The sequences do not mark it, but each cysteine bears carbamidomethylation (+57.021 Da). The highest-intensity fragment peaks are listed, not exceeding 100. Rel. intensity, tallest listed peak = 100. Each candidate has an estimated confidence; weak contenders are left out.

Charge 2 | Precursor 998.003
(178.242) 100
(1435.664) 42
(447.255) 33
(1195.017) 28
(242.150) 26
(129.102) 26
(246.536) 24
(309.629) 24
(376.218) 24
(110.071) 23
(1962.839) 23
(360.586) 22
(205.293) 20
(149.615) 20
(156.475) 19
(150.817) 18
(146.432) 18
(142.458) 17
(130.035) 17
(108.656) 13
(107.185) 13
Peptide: KGLAYVDEQSSEQIATQK
Estimated probability: 0.60
Observed mass: 1993.991 Da
Fragment ions:
y1-H2O 129.102
y3 376.218
y4 447.255
b13 1435.664

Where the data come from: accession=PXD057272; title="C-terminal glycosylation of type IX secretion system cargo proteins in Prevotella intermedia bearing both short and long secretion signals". The sample was prepared from Prevotella intermedia ATCC 25611 = DSM 20706. Experimental condition: strain: ATCC 25611; medium: brain-heart infusion and tryptic soy broth with hemin, vitamin K and cysteine; time: 24 h growth. The proteins had been digested by trypsin. Spectrometer: Orbitrap Fusion Lumos.